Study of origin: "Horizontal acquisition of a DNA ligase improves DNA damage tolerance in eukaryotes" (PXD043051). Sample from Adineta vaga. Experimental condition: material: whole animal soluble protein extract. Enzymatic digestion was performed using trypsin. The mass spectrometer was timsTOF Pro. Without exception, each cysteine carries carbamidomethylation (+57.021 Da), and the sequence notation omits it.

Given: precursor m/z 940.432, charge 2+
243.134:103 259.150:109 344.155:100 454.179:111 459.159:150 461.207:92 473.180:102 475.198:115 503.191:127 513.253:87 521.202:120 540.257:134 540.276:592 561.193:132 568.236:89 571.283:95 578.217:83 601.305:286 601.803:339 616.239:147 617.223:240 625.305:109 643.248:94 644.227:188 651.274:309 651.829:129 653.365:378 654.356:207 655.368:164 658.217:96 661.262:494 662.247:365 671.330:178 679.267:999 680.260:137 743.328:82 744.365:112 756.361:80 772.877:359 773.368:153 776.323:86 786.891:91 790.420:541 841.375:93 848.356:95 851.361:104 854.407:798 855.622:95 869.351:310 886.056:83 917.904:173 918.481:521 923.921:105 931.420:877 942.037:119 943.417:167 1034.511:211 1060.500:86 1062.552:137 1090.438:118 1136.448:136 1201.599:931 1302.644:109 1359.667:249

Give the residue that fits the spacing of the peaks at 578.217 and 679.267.
Gap: 101.050 | Match: threonine (T) | Residue mass: 101.048

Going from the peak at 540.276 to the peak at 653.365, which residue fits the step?
The residue matching the gap of 113.089 is leucine or isoleucine (L/I), residue mass 113.084.

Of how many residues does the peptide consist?
Peptide length = 17 residues.

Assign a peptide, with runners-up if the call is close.
* GDYGQGTPADQHLYTTR: secure

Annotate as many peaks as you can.
- int GQGT, 344.155
- b5-H2O, 503.191
- b5, 521.202
- y4, 540.276
- b6-NH3, 561.193
- b6, 578.217
- y10++, 601.305
- y10++ 13C, 601.803
- a7, 651.274
- y11++, 651.829
- y5, 653.365
- b7-H2O, 661.262
- b7-NH3, 662.247
- y12-H2O++, 671.330
- b7, 679.267
- b14-H2O++, 743.328
- y13++, 744.365
- y14++, 772.877
- b8, 776.323
- y6, 790.420
- y15++, 854.407
- y7, 918.481
- prec-H2O++, 931.420
- b11, 1090.438
- y10, 1201.599
- y11, 1302.644
- y12, 1359.667

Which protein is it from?
MICOS complex subunit (OXD698_LOCUS22688, A0A819FZF1, Adineta steineri), residues 653 to 669; number of other genes with the same peptide: 3.

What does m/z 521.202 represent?
m/z 521.202 is due to b5, that is, the first 5 residues (GDYGQ), charge 1+.

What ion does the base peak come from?
The identity of the m/z 679.267 peak is b7: the first 7 residues (GDYGQGT), charge 1+.

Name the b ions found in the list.
b5, b6, b7, b8 and b11.